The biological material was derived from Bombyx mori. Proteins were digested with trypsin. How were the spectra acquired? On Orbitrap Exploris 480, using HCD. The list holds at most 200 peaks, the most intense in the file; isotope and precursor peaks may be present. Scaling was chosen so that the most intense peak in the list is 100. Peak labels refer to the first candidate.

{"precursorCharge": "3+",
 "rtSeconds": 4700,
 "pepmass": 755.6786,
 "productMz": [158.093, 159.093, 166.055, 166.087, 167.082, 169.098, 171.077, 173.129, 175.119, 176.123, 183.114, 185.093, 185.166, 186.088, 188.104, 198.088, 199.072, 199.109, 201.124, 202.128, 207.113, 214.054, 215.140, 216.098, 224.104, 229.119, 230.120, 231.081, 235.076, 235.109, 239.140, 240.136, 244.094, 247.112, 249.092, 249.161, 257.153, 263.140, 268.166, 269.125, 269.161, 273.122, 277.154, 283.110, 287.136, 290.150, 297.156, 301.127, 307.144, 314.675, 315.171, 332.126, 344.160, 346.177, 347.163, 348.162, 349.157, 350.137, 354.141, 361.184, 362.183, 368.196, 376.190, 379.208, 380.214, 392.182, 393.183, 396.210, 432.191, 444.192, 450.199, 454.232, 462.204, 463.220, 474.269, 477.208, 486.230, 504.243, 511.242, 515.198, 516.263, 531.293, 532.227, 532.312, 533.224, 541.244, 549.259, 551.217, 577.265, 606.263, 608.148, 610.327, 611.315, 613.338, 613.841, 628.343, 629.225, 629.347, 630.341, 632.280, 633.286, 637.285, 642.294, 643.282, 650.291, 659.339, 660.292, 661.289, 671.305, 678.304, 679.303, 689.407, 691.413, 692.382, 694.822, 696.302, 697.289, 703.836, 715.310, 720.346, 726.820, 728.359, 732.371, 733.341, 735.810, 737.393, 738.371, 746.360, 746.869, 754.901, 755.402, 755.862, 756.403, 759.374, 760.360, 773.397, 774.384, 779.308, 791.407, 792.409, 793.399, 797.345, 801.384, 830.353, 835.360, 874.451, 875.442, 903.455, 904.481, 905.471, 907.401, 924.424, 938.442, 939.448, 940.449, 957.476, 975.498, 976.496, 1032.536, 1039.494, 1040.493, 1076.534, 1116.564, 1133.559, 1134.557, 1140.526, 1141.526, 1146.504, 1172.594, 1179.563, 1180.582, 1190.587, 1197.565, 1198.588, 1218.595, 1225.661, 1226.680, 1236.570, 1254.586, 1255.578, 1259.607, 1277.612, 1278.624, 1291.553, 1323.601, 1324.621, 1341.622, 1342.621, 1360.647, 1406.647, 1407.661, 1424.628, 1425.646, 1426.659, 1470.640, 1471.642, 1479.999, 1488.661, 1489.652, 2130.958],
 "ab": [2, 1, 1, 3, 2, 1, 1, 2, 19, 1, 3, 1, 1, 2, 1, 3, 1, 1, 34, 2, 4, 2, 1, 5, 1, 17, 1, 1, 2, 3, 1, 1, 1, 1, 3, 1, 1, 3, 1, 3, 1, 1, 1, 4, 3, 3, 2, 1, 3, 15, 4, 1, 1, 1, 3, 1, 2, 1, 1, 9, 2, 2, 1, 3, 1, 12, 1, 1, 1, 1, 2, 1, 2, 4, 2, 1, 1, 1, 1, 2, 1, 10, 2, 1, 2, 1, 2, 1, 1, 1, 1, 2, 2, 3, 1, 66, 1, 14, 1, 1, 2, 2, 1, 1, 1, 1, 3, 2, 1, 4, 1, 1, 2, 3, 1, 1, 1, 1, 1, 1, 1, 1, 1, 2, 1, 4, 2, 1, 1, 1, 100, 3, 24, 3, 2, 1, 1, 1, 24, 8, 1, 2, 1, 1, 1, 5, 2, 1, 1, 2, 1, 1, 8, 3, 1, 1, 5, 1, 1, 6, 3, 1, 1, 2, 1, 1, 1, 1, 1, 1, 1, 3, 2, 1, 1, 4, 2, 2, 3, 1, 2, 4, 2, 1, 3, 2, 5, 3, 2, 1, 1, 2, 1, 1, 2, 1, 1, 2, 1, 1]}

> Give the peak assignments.
y6 at 628.343 | a2 at 201.124 | y7 at 791.407 | y1 at 175.119 | b2 at 229.119 | y6++ at 314.675 | y6 13C at 629.347 | b3 at 392.182 | y5 at 531.293 | y3 at 361.184 | y7 13C at 792.409 | y8 at 938.442 | y9 at 1039.494 | y9-CH4SO at 975.498 | y13 at 1341.622 | internal NT at 216.098 | y13-CH4SO at 1277.612 | b4 at 463.220 | internal YA-CO at 207.113 | b6 at 678.304 | internal TM[+15.9949] at 249.092 | internal YA at 235.109 | internal ANT at 287.136 | y12 at 1254.586 | y8 13C at 939.448 | b7-H2O at 759.374 | y2 at 290.150 | internal NT-H2O at 198.088 | internal ANT-H2O at 269.125 | y13-H2O at 1323.601 | b6-H2O at 660.292 | y13 13C at 1342.621 | y9 13C at 1040.493 | y12-CH4SO at 1190.587 | internal M[+15.9949]S at 235.076 | y6-NH3 at 611.315 | y4 at 474.269 | y14 at 1488.661 | y11 at 1197.565 | y13-CH4SO 13C at 1278.624 | internal NTVM[+15.9949] at 462.204 | y14-H2O at 1470.640 | y6-H2O at 610.327 | y1-NH3 at 158.093 | b7-NH3 at 760.360 | a2 13C at 202.128 | internal YANT at 450.199 | y11-CH4SO at 1133.559 | y12-H2O at 1236.570 | internal AN at 186.088 | b2 13C at 230.120 | y7++ at 396.210 | y12 13C at 1255.578 | b8 at 924.424 | internal TVM[+15.9949] at 348.162 | internal VM[+15.9949] at 247.112 | y7-NH3 at 774.384 | y14 13C at 1489.652 | b3 13C at 393.183 | internal TM[+15.9949]-H2O at 231.081 | b8-NH3 at 907.401 | y7-H2O at 773.397 | y2-NH3 at 273.122 | internal NT-CO at 188.104 | y1 13C at 176.123 | b5 at 577.265 | y10 at 1140.526 | y14-H2O 13C at 1471.642 | b6 13C at 679.303 | internal PGIAD at 454.232 | internal PGI at 268.166 | y11-H2O at 1179.563 | y11-CH4SO 13C at 1134.557 | y9-CH4SO 13C at 976.496 | y8 13C2 at 940.449 | y3-NH3 at 344.160 | internal TTM[+15.9949] at 350.137 | internal LY at 277.154 | internal TTM[+15.9949]-H2O at 332.126 | y9-H2O++ at 511.242 | internal LY-CO at 249.161 | y13++ at 671.305 | y10 13C at 1141.526

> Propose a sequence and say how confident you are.
DLYANTVM[+15.9949]SGGTTM[+15.9949]YPGIADR (0.99)

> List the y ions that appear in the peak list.
y1, y2, y3, y4, y5, y6, y7, y8, y9, y10, y11, y12, y13 and y14.

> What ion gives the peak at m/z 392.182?
m/z 392.182 corresponds to b3, i.e. the first 3 residues (DLY), charge 1+.

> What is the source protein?
Actin, muscle-type A1 (P07836), residues 293 to 313.

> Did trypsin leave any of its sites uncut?
No, none.